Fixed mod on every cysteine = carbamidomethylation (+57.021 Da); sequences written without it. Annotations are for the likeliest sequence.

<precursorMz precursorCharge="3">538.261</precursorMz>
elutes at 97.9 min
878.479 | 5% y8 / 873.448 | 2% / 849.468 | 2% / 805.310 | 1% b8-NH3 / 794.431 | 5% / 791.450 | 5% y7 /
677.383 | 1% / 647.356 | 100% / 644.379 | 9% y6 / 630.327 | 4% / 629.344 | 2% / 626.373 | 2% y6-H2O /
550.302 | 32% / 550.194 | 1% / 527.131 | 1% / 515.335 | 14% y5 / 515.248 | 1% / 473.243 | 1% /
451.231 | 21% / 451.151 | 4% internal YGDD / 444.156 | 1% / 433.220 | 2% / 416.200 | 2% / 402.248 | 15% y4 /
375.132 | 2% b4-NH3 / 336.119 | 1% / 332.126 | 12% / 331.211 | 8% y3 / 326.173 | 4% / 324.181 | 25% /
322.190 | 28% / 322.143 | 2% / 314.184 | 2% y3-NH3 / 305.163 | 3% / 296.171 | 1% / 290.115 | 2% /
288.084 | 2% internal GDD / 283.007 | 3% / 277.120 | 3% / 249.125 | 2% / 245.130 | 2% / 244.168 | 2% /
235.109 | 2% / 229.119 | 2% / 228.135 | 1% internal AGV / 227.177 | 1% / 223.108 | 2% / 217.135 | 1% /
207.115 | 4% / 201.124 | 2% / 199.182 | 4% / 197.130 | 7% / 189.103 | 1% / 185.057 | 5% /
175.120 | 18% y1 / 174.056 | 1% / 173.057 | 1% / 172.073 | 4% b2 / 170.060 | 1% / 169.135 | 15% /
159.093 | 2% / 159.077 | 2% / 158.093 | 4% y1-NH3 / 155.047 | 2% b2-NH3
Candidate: GNYGDDISFELAGVR
P(correct): 0.99
Modified residues: none; Molecular formula: C70H105N19O25; Theoretical neutral mass: 1611.7529 Da; Matched intensity: 24%; Bond coverage: 8 of 14; Order not shown by the fragments: G1-N2, Y3-I7, G13-V14

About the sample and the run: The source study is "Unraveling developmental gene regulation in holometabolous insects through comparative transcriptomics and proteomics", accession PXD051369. Material from Bombyx mori was analysed. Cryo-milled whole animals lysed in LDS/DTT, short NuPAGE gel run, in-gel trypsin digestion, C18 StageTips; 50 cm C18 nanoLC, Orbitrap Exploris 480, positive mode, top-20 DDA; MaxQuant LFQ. Sample conditions: material: whole animal; time: egg, freshly laid (white); stage: egg. Protein cleavage by trypsin. The spectra come from Orbitrap Exploris 480, and fragmentation was by HCD.